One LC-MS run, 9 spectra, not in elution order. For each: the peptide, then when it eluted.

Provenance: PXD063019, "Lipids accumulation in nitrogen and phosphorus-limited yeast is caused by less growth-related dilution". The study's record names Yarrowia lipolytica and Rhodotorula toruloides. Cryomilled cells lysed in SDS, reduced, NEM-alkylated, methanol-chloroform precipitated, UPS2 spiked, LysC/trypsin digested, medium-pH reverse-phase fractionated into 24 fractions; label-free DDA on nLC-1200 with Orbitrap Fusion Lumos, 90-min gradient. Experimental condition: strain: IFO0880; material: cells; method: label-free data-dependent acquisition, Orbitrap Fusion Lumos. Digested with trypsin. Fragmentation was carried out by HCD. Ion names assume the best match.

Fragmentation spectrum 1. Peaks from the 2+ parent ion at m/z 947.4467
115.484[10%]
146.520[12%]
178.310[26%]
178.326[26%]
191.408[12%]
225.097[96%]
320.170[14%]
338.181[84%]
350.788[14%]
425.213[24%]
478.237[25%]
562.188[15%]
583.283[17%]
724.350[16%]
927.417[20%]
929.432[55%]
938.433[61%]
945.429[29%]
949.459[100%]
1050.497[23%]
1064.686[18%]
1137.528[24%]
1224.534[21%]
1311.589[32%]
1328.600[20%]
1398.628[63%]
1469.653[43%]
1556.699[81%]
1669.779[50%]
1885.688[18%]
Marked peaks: y8 724.350 | y10 949.459 | y11 1050.497 | y12 1137.528 | y14 1311.589 | y15 1398.628 | y16 1469.653 | y17 1556.699 | y18 1669.779 | b2 225.097 | b3 338.181 | b4 425.213 | b6 583.283 | b10 945.429 | b14 1328.600 | b3-H2O 320.170 | b5-H2O 478.237 | b10-H2O 927.417 | precursor-H2O++ 938.433
Leading candidate: SHLSASSSSTPQSASGSSTK (0.90)
Recorded at 14.7 min

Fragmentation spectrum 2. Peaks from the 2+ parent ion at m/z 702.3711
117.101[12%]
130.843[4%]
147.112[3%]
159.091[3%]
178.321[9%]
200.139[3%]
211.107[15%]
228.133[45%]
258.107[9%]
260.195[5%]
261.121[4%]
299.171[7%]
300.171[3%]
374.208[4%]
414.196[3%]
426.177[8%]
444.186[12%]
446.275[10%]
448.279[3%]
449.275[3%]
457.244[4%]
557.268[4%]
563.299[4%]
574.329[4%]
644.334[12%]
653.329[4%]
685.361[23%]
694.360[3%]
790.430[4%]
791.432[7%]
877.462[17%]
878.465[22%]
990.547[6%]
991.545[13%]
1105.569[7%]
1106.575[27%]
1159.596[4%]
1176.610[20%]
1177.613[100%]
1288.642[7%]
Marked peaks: y1 147.112 | y2 260.195 | y4 448.279 | y5 563.299 | y7 790.430 | y8 877.462 | y9 990.547 | y10 1105.569 | y11 1176.610 | b2 228.133 | b3 299.171 | b4 414.196 | y11-NH3 1159.596 | y12-NH3++ 644.334 | b2-NH3 211.107 | a2 200.139
Leading candidate: VQADLSNLN(deam)STLK (0.95)
Recorded at 56.1 min

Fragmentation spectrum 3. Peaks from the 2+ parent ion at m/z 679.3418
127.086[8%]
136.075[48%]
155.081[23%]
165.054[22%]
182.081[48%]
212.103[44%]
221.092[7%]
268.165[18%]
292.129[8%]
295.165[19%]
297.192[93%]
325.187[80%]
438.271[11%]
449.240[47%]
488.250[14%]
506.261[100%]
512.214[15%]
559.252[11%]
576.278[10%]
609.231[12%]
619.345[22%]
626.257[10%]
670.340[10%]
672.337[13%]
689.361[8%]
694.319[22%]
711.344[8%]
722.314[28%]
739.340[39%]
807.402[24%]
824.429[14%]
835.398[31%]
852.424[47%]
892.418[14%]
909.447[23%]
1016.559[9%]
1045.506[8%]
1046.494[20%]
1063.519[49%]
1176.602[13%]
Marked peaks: y1 182.081 | y2 295.165 | y4 449.240 | y5 506.261 | y6 619.345 | b2 221.092 | b4 512.214 | b5 626.257 | b6 739.340 | b7 852.424 | b8 909.447 | b10 1063.519 | b11 1176.602 | b5-NH3 609.231 | b6-NH3 722.314 | b7-NH3 835.398 | b8-NH3 892.418 | b10-H2O 1045.506 | b10-NH3 1046.494 | a6 711.344 | a7 824.429 | precursor-H2O++ 670.340 | internal GP-CO 127.086 | internal GP 155.081 | internal GPG 212.103 | internal IGP 268.165 | internal YQ 292.129 | internal IGPG 325.187 | imm Y 136.075
Leading candidate: YGYQNLIGPGLY (0.99)
Recorded at 81.5 min

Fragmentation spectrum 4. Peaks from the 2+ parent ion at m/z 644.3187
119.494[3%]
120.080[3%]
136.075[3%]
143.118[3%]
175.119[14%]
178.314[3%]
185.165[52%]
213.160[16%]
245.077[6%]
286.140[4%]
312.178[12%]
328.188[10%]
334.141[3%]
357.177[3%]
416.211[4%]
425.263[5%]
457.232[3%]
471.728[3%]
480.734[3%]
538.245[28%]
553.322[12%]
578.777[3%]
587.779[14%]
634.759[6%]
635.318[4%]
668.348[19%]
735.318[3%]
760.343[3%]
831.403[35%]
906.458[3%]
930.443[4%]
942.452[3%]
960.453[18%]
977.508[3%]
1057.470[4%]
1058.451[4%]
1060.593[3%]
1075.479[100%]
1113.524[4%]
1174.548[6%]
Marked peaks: y1 175.119 | y2 312.178 | y3 425.263 | y4 553.322 | y5 668.348 | y6 831.403 | y6++ 416.211 | y7 960.453 | y7++ 480.734 | y8 1075.479 | y8++ 538.245 | y9 1174.548 | y9++ 587.779 | b2 213.160 | b3 328.188 | b4 457.232 | b6 735.318 | b9 1113.524 | y7-H2O 942.452 | y7-H2O++ 471.728 | y8-H2O 1057.470 | y8-NH3 1058.451 | y9-H2O++ 578.777 | a2 185.165 | precursor-H2O++ 635.318 | internal DE 245.077 | internal DQI 357.177 | imm Y 136.075
Leading candidate: LVDEYDQIHR (0.99)
Recorded at 53.8 min

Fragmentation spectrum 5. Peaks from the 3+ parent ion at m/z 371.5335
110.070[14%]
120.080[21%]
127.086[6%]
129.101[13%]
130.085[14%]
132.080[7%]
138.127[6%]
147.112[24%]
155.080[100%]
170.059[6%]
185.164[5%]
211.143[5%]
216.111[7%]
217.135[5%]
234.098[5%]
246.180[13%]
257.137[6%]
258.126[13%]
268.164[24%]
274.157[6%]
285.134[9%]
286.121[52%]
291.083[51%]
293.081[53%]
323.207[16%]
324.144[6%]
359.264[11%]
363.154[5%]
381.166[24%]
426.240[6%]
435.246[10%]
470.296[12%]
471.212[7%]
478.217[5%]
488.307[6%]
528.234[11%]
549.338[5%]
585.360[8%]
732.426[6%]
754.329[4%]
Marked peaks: y1 147.112 | y2 246.180 | y3 359.264 | y4 488.307 | y5 585.360 | y6 732.426 | y7++ 435.246 | b3 381.166 | b4 528.234 | b6 754.329 | y1-H2O 129.101 | y1-NH3 130.085 | y4-H2O 470.296 | y7-H2O++ 426.240 | b3-H2O 363.154 | a2 216.111 | internal WHF 471.212 | imm H 110.070 | imm F 120.080
Leading candidate: GWHFPELVK (0.99)
Recorded at 64.4 min

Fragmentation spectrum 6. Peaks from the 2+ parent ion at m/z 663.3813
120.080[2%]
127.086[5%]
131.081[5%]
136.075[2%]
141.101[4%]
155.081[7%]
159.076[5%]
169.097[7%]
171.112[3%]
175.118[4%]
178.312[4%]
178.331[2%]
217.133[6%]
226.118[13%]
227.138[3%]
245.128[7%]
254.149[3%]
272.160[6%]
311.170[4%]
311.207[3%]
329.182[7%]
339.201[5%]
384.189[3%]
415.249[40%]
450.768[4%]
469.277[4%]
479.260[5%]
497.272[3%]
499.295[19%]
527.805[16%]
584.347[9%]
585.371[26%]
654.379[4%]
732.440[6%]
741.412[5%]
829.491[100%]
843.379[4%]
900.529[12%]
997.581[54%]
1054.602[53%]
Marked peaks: y1 175.118 | y5 585.371 | y6 732.440 | y7 829.491 | y7++ 415.249 | y8 900.529 | y8++ 450.768 | y9 997.581 | y9++ 499.295 | y10 1054.602 | y10++ 527.805 | y11++ 584.347 | b2 159.076 | b3 272.160 | b4 329.182 | b6 497.272 | b3-H2O 254.149 | b4-H2O 311.170 | b6-H2O 479.260 | a2 131.081 | a6 469.277 | precursor-H2O++ 654.379 | internal GP-CO 127.086 | internal PA-CO 141.101 | internal GP 155.081 | internal PA 169.097 | internal IG 171.112 | internal PF-CO 217.133 | internal GPA 226.118 | internal PF 245.128 | internal AIGP 339.201 | imm F 120.080
Leading candidate: SAIGPAPFPTIVR (0.99)
Recorded at 70.7 min

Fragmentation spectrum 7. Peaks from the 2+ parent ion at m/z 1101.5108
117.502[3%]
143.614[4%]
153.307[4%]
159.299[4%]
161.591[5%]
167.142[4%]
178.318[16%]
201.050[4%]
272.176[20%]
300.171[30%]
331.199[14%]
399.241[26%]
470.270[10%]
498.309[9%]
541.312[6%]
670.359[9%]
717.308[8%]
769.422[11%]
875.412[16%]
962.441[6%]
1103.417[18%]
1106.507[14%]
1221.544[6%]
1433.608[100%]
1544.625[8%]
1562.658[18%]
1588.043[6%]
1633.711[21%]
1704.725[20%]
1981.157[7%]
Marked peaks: y3 331.199 | y9 875.412 | y10 962.441 | y12 1106.507 | y15 1433.608 | y15++ 717.308 | y16 1562.658 | y18 1704.725 | b2 300.171 | b3 399.241 | b4 498.309 | b7 769.422 | y16-H2O 1544.625 | a2 272.176
Leading candidate: WIVVAAEPDDGSSPASSSDPSK (0.99)
Recorded at 57.9 min

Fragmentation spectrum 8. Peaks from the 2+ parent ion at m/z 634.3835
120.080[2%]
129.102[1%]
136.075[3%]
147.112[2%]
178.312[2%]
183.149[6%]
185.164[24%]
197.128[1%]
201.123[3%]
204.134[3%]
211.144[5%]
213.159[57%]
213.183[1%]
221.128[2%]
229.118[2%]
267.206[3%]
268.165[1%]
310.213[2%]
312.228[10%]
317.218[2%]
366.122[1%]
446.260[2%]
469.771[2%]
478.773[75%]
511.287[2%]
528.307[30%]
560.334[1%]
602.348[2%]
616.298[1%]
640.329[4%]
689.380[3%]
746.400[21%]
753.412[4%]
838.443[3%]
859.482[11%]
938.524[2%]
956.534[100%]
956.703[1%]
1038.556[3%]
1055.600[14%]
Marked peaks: y1 147.112 | y2 204.134 | y3 317.218 | y4 446.260 | y6 602.348 | y7 689.380 | y8 746.400 | y9 859.482 | y10 956.534 | y10++ 478.773 | y11 1055.600 | y11++ 528.307 | b2 213.159 | b3 312.228 | y1-H2O 129.102 | y10-H2O 938.524 | y10-H2O++ 469.771 | a2 185.164 | internal PL-CO 183.149 | internal VP 197.128 | internal VE-CO 201.123 | internal PL 211.144 | internal VE 229.118 | internal PLG 268.165 | internal VPL 310.213 | internal PLGSGV 511.287
Leading candidate: LVVPLGSGVEIGK (0.99)
Recorded at 70.2 min

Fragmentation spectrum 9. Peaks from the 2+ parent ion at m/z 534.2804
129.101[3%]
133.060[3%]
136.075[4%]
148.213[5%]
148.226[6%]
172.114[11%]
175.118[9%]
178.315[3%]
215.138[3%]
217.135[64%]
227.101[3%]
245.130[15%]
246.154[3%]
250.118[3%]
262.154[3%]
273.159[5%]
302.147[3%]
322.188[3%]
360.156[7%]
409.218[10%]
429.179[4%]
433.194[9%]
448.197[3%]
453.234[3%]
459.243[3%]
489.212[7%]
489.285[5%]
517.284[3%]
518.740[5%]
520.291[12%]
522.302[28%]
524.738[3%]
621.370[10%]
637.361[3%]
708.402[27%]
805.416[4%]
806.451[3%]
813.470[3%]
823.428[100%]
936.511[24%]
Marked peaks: y1 175.118 | y2 246.154 | y3 409.218 | y4 522.302 | y5 621.370 | y6 708.402 | y7 823.428 | y8 936.511 | b2 245.130 | b3 360.156 | y7-H2O 805.416 | b4-H2O 429.179 | a2 217.135 | imm Y 136.075
Leading candidate: MLDSVLYAR (0.99)
Recorded at 55.9 min